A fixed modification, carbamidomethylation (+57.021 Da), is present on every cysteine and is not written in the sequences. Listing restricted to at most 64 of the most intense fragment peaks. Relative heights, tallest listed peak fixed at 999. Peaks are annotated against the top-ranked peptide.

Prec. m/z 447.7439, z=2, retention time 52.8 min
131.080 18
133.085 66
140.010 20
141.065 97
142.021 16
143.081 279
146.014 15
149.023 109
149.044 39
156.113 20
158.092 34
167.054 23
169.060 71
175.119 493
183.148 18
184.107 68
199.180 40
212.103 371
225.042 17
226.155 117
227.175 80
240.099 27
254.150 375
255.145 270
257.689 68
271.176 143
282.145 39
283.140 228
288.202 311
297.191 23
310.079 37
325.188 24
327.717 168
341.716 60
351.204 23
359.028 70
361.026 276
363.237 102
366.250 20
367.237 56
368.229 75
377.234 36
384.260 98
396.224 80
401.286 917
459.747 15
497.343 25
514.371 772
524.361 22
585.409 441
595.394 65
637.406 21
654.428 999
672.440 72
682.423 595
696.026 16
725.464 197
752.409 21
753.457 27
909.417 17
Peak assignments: 175.12 y1; 288.20 y2; 401.29 y3; 514.37 y4; 257.69 y4(2+); 585.41 y5; 752.41 y6; 143.08 b2; 310.08 b3; 158.09 y1-NH3; 271.18 y2-NH3; 384.26 y3-NH3; 497.34 y4-NH3; 654.43 y6-H3PO4; 327.72 y6-H3PO4(2+); 725.46 y7-H3PO4; 363.24 y7-H3PO4(2+); 212.10 b3-H3PO4; 283.14 b4-H3PO4; 396.22 b5-H3PO4; 199.18 LL-CO internal; 227.18 LL internal
Match: AAS(+79.97)ALLLR (firm, 99%)
Modified residues: phosphorylation on S3 | Mass error: -0.4 ppm | Matched intensity: 67% | Backbone bonds with an ion: 6 of 7 | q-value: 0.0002 | Protein: Iron-sulfur cluster assembly enzyme ISCU (Iscu, Q9D7P6) | Position in protein: 13-20 | Order not fixed by the main ion series: none

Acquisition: The sample was prepared from Mus musculus. The study tests whether the Src inhibitor peptide TAT-Cx43266-283 acts against lung cancer brain metastasis, using cancer stem cells from the murine LLC lung cancer line in vitro and as intracranial implants in immunocompetent mice. Phosphoproteomics of cells or brain tumour tissue was used to find signalling pathways changed by the peptide. Conditions of this sample: extract: phosphopeptides (titanium dioxide enrichment). Proteolytic enzyme: trypsin. MS/MS acquired on Q Exactive.